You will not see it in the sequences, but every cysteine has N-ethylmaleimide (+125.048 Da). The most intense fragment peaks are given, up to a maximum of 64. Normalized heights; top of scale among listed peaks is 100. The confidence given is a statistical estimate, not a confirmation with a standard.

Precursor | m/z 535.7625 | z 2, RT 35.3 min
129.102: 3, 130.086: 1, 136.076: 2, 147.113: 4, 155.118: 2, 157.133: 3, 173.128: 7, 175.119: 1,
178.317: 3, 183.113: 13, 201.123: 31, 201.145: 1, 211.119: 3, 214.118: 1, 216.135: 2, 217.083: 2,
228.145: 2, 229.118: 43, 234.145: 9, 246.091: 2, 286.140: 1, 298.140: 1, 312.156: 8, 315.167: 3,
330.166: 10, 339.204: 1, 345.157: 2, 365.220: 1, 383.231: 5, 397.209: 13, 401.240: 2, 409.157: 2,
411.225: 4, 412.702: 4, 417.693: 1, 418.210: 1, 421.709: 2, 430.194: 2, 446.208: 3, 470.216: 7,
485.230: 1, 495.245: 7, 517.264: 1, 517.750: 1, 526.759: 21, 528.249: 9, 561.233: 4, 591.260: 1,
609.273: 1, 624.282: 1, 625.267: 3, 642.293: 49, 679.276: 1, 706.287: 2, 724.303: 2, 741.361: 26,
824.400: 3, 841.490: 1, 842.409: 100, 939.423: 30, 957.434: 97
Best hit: IDTVNMYSK - 0.99
Monoisotopic mass: 1069.5114 Da
Precursor error: -0.9 ppm
Matched intensity: 87%
Bonds covered: 8 of 8
Fragment assignments: {"129.102": "y(1)-H2O", "130.086": "y(1)-NH3", "136.076": "immonium Y", "147.113": "y(1)", "201.123": "a(2)", "214.118": "int VN", "216.135": "y(2)-H2O", "217.083": "int DT", "229.118": "b(2)", "234.145": "y(2)", "246.091": "int NM", "312.156": "b(3)-H2O", "315.167": "int TVN", "330.166": "b(3)", "345.157": "int VNM", "397.209": "y(3)", "409.157": "int NMY", "411.225": "b(4)-H2O", "412.702": "y(7)-H2O++", "421.709": "y(7)++", "430.194": "int DTVN", "446.208": "int TVNM", "470.216": "y(8)-H2O++", "526.759": "precursor-H2O++", "528.249": "y(4)", "624.282": "y(5)-H2O", "625.267": "y(5)-NH3", "642.293": "y(5)", "741.361": "y(6)", "824.400": "y(7)-H2O", "842.409": "y(7)", "939.423": "y(8)-H2O", "957.434": "y(8)"}

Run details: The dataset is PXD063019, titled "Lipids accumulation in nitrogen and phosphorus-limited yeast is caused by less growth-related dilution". The study's record names Yarrowia lipolytica and Rhodotorula toruloides. The sample: strain: IFO0880; material: cells; method: label-free data-dependent acquisition, Orbitrap Fusion Lumos. The proteins had been digested by trypsin. Note that fragmentation was by HCD.